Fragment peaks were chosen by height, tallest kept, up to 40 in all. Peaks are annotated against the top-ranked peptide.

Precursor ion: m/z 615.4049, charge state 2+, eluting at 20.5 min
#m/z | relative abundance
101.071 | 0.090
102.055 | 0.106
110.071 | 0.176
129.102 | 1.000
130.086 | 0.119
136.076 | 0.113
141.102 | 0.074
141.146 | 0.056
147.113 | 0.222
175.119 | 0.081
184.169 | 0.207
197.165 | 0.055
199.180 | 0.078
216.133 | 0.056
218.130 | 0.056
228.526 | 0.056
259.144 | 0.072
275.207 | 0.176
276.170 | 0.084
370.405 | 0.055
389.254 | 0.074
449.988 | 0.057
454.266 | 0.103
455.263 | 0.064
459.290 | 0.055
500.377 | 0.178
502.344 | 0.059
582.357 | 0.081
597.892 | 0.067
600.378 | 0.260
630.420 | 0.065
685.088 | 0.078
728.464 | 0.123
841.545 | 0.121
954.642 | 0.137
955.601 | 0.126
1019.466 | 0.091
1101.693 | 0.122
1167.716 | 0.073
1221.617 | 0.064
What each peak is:
ion	m/z
y1 +K	147.113
y2 +K	275.207
y5 +PID	600.378
y6 +K	728.464
y7 +I	841.545
y8 +I	954.642
y9 +F	1101.693
b2 +KF	276.170
b3 +I	389.254
b4 +I	502.344
b8	955.601
y1-H2O	129.102
y1-NH3	130.086
y5-H2O	582.357
b2-NH3	259.144
KPID internal	454.266
Possible identities:
#1 KFIIKPIDKK (0.99)
Modified residues: none; Calculated mass: 1228.7907 Da; Error: +3.7 ppm; Share of listed intensity explained: 58%; Cleavages seen: 7 of 9; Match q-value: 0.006; Neutral mass: 1228.795 Da; Stretches of unproven order: P6-D8

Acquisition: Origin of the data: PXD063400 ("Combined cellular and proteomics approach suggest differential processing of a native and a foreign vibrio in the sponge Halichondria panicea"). Conditions of this sample: organism: Halichondria panicea; material: dissociated sponge cells. For digestion, trypsin was used. The instrument was Q Exactive Plus, and the fragmentation method was HCD.